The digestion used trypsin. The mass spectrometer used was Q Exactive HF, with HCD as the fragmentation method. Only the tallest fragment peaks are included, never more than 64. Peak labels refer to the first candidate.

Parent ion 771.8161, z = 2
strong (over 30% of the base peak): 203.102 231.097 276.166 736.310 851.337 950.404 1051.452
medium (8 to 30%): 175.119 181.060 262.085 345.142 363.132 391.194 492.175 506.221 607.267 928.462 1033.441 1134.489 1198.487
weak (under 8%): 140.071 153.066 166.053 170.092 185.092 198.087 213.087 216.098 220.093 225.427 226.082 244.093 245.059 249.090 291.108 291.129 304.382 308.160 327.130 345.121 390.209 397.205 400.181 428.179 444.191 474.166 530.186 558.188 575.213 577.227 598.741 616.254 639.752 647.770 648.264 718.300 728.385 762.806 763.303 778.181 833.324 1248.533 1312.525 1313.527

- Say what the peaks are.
  175.12: y1 +R
276.17: y2 +T
391.19: y3 +D
506.22: y4 +D
607.27: y5 +T
736.31: y6 +E
851.34: y7 +D
950.40: y8 +V
1051.45: y9 +T
1198.49: y10 +M[Oxidation]
1312.53: y11 +N
231.10: b2 +TE
345.14: b3 +N
492.18: b4 +M[Oxidation]
718.30: y6-H2O
833.32: y7-H2O
1033.44: y9-H2O
1134.49: y10-CH4SO
1248.53: y11-CH4SO
647.77: y11-H2O++
213.09: b2-H2O
327.13: b3-H2O
428.18: b4-CH4SO
474.17: b4-H2O
575.21: b5-H2O
203.10: a2
762.81: precursor-H2O++
763.30: precursor-NH3++
216.10: internal-EN-CO
226.08: internal-EN-H2O
244.09: internal-EN
249.09: internal-M[Oxidation]T
262.09: internal-NM[Oxidation]
345.12: internal-NM[Oxidation]T-H2O
363.13: internal-NM[Oxidation]T
1313.53: y11 iso1

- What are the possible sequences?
  TENM[Oxidation]TVDETDDTR
Certainty: 0.99

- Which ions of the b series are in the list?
  b2, b3 and b4.